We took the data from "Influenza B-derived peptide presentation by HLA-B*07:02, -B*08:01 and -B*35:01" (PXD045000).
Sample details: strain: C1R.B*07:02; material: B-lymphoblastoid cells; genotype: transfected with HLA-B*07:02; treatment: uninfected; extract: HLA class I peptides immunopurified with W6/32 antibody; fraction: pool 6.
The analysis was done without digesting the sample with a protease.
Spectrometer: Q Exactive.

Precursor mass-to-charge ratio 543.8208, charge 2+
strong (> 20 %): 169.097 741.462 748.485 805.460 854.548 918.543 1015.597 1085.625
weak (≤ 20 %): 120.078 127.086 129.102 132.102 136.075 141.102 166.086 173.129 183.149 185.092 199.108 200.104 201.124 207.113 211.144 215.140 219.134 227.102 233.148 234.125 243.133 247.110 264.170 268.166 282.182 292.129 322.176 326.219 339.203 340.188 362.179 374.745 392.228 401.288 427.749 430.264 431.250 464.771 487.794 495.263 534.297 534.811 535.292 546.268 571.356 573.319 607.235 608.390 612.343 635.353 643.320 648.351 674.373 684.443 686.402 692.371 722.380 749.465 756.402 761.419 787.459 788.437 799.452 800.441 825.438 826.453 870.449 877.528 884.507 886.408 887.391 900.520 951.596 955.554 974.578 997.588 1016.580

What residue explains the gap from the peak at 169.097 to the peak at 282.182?
Subtraction gives 113.085, which matches the residue mass of leucine or isoleucine (L/I) (113.084).

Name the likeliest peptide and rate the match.
APIGIRVM(ox)TI
Probability: 0.99

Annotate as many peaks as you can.
132.102	y1
141.102	a2
169.097	b2
183.149	int. PI-CO
211.144	int. PI
215.140	y2-H2O
233.148	y2
247.110	int. VM(ox)
264.170	b3-H2O
268.166	int. PIG
282.182	b3
339.203	b4
427.749	b8(2+)
534.811	precursor-H2O(2+)
571.356	y5-CH4SO
608.390	b6
635.353	y5
684.443	y6-CH4SO
741.462	y7-CH4SO
788.437	y7-NH3
805.460	y7
854.548	y8-CH4SO
918.543	y8
951.596	y9-CH4SO
997.588	y9-H2O
1015.597	y9

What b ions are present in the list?
b2, b3, b4, b6 and b8.